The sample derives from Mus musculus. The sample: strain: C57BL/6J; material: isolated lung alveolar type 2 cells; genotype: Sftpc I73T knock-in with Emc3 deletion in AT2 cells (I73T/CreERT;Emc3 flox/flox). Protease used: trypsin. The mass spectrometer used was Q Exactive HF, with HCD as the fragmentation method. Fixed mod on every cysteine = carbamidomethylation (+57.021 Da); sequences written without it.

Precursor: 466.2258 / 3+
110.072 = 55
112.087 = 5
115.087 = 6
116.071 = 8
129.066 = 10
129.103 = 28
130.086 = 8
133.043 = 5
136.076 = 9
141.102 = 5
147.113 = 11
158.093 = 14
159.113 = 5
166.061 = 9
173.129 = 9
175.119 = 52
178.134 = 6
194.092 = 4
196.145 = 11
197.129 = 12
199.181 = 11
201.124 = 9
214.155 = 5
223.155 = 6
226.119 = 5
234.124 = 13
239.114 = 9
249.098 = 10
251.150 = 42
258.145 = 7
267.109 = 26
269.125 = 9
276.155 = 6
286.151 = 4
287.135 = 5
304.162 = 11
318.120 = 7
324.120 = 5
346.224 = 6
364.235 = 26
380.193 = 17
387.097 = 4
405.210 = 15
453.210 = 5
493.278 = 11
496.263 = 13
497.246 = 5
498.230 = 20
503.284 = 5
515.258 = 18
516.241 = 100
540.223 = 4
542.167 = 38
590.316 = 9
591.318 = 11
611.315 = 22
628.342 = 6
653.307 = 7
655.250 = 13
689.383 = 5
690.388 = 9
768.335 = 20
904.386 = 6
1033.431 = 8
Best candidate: ILHECDLQ[-17.0265]TER [60%] / IHLECDLQ[-17.0265]TER [10%]
Two adjacent residues could be the other way round.
Observed mass: 1395.656 Da
What each peak is (top candidate): 516.241 = y4; 110.072 = immonium H; 175.119 = y1; 251.150 = int LH; 542.167 = int HECD; 364.235 = b3; 267.109 = int HE; 611.315 = y5-18; 498.230 = y4-18; 768.335 = b6; 380.193 = int LHE; 405.210 = y3; 158.093 = y1-17; 493.278 = b4; 199.181 = a2; 304.162 = y2; 249.098 = int HE-18; 239.114 = int HE-28; 1033.431 = y8; 653.307 = b5; 223.155 = int LH-28; 346.224 = b3-18; 904.386 = y7; 287.135 = y2-17; 133.043 = immonium C(cam); 112.087 = immonium R-17; 286.151 = y2-18; 540.223 = int LHEC